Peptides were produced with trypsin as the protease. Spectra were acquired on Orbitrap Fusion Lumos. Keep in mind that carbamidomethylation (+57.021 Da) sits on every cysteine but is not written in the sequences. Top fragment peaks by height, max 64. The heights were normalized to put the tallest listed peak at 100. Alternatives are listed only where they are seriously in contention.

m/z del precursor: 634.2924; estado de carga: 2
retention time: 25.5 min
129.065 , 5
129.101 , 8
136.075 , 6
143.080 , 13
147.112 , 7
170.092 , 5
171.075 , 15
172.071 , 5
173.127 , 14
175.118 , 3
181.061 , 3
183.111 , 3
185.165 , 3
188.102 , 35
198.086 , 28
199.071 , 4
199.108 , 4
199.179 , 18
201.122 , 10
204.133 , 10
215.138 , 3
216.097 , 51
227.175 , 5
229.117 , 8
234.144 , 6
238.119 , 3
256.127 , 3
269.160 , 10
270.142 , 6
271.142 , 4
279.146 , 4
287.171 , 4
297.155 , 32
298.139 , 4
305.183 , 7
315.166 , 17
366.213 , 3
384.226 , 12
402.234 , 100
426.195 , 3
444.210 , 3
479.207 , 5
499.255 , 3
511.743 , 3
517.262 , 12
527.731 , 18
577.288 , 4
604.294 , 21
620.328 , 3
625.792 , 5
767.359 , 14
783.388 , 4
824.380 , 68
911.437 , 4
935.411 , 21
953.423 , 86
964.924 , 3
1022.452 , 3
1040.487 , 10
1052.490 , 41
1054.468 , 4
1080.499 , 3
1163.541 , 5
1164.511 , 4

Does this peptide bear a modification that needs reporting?
The answer is no.

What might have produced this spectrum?
NTVEGYSDPTGK - confident

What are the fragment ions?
[(402.234, "y4"), (953.423, "y9"), (824.380, "y8"), (216.097, "b2"), (1052.490, "y10"), (188.102, "a2"), (297.155, "b3-18"), (198.086, "b2-18"), (604.294, "y6"), (935.411, "y9-18"), (315.166, "b3"), (767.359, "y7"), (173.127, "int. TV-28"), (384.226, "y4-18"), (517.262, "y5"), (204.133, "y2"), (201.122, "int. TV"), (129.101, "y1-18"), (229.117, "int. VE"), (305.183, "y3"), (147.112, "y1"), (136.075, "imm Y"), (199.071, "b2-17"), (287.171, "a3"), (298.139, "b3-17"), (199.108, "int. PT"), (238.119, "int. PTG-18"), (183.111, "int. TV-18"), (444.210, "b4"), (499.255, "y5-18"), (426.195, "b4-18"), (256.127, "int. PTG")]

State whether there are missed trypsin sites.
Zero missed sites.

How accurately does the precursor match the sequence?
The calculated m/z comes out at 634.2937, for an error of -2.0 ppm.